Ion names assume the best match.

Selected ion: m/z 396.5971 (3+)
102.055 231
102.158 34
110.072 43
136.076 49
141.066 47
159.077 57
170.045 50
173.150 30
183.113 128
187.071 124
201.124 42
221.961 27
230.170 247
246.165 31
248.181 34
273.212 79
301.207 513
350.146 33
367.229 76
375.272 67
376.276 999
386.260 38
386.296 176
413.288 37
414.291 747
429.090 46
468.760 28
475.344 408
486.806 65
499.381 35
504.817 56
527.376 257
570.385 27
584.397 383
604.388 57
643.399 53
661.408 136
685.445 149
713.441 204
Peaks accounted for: y1 +K[TMT6plex] 376.276 | y2 +V 475.344 | y3 +E 604.388 | y4 +G 661.408 | b1 +[TMT6plex]-A 301.207 | b2 +I 414.291 | b3 +L 527.376 | b4 +G 584.397 | b5 +E 713.441 | y4-H2O 643.399 | a1 273.212 | a2 386.296 | a3 499.381 | a5 685.445 | internal GE-CO 159.077 | internal GE 187.071 | imm. E 102.055 | tag ion 230.170
Proposed peptide: [TMT6plex]-AILGEVK[TMT6plex]
How sure: high
Other contenders: none
Elemental formula: C49[13C]8H100N10[15N]2O14; Error: +0.3 ppm; Cleavages seen: 6 of 6; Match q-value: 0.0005; Order not shown by the fragments: none

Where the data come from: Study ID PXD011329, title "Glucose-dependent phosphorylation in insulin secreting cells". The biological material was derived from Rattus norvegicus. The sample: strain: INS-1E; material: cell lysate; medium: Krebs-Ringer bicarbonate HEPES buffer; multiplexed conditions: high glucose 16.7 mM and low glucose 2.5 mM at 5, 30 and 60 min. Proteolysis was carried out with trypsin. The instrument used was LTQ Orbitrap Elite.